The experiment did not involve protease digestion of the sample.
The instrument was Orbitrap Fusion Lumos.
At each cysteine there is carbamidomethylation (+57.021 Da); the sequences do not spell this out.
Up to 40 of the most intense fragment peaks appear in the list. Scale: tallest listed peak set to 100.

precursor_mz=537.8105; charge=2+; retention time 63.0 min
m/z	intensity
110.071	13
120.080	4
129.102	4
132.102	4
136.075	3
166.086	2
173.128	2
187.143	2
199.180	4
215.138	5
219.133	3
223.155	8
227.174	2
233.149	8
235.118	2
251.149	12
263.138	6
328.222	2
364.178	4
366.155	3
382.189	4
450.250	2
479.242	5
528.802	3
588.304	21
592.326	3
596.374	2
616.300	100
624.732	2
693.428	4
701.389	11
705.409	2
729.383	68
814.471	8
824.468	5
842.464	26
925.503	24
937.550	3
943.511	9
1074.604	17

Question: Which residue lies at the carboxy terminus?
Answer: Leucine or isoleucine, i.e. L/I.

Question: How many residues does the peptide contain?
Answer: Number of residues: 9.

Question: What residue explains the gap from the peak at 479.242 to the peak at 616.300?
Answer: The match is histidine (H): gap 137.058, residue mass 137.059.

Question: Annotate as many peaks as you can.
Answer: 132.102: y1, 233.149: y2, 596.374: y5, 693.428: y6, 824.468: y7, 937.550: y8, 251.149: b2, 382.189: b3, 479.242: b4, 616.300: b5, 729.383: b6, 842.464: b7, 943.511: b8, 215.138: y2-H2O, 328.222: y3-H2O, 364.178: b3-H2O, 925.503: b8-H2O, 223.155: a2, 588.304: a5, 701.389: a6, 814.471: a7, 528.802: parent-H2O^2, 1074.604: parent, 199.180: internal LL-CO, 227.174: internal LL, 235.118: internal PH, 366.155: internal MPH, 110.071: Imm-H

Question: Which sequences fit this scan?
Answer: HLMPHLLTL (near certain)